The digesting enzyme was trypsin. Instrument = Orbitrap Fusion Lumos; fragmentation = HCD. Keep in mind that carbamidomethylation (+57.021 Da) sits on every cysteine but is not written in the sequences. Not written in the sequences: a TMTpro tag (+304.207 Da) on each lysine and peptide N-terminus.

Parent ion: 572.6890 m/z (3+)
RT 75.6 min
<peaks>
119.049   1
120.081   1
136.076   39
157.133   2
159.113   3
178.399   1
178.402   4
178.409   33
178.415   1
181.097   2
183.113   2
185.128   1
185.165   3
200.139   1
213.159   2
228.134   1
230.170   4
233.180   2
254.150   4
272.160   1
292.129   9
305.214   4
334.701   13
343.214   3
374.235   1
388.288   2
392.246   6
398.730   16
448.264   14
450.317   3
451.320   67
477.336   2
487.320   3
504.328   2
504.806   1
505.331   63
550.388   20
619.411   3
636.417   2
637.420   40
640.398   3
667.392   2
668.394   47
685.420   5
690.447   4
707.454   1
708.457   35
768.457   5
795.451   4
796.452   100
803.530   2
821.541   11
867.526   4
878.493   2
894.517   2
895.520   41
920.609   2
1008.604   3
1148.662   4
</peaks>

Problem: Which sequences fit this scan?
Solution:
1) SLYQVLASVK [99%]

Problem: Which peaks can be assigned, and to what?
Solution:
  136.08 imm Y
  157.13 int. LA-CO
  185.13 int. LA
  185.17 int. VL-CO
  200.14 int. QV-CO
  213.16 int. VL
  228.13 int. QV
  254.15 int. LAS-H2O
  272.16 int. LAS
  292.13 int. YQ
  305.21 tag ion
  392.25 b(1)
  451.32 y(1)
  477.34 a(2)
  487.32 b(2)-H2O
  505.33 b(2)
  550.39 y(2)
  619.41 y(3)-H2O
  637.42 y(3)
  640.40 a(3)
  668.39 b(3)
  690.45 y(4)-H2O
  708.46 y(4)
  768.46 a(4)
  796.45 b(4)
  803.53 y(5)-H2O
  821.54 y(5)
  867.53 a(5)
  878.49 b(5)-NH3
  895.52 b(5)
  920.61 y(6)
  1008.60 b(6)
  1148.66 b(8)-H2O

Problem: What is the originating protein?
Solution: FHF complex subunit HOOK-interacting protein 1A (FHIP1A, Q05DH4), residues 907 to 916.